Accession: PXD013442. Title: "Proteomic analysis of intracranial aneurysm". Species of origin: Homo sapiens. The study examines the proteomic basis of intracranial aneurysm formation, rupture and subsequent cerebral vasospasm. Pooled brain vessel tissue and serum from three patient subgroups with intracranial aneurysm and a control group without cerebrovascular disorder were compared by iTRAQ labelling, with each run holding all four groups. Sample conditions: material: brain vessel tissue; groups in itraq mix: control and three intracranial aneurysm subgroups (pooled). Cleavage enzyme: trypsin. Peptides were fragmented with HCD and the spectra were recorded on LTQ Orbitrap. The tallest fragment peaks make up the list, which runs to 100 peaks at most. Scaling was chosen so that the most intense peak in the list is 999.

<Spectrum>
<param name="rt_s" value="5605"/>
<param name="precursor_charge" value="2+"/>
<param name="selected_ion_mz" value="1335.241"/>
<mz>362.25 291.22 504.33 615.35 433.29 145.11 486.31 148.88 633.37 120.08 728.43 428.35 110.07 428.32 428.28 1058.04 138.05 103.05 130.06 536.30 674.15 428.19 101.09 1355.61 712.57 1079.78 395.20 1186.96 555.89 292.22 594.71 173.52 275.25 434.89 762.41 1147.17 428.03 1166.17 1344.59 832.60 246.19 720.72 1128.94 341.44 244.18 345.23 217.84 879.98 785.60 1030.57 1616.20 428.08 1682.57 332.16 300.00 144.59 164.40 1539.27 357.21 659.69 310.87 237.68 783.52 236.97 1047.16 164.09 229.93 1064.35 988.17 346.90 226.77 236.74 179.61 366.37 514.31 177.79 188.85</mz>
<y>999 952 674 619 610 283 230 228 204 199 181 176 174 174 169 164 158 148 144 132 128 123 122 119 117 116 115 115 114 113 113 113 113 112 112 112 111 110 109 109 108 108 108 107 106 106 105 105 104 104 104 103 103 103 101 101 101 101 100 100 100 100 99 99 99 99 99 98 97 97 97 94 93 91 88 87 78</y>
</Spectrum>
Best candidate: (itraq4)-VLEELHK(itraq4)AEDSLLAAEEAAAK(itraq4)
Estimated confidence: very high
Competing matches: none close
Modified residues: an iTRAQ 4-plex tag on the N-terminus, an iTRAQ 4-plex tag on K7 and an iTRAQ 4-plex tag on K21; Molecular formula: C109[13C]9H197N28[15N]3O38; Monoisotopic mass: 2668.4649 Da; Bonds covered: 10 of 20; Source protein: Isoform 6 of Tropomyosin alpha-1 chain (TPM1, P09493-6); Location: 60-80
Fragment annotation: 110.07 is Imm-H, 145.11 is intact tag, 244.18 is b1, 291.22 is y1, 345.23 is y2-NH3, 362.25 is y2, 433.29 is y3, 486.31 is b3, 504.33 is y4, 615.35 is b4, 633.37 is y5, 728.43 is b5, 762.41 is y6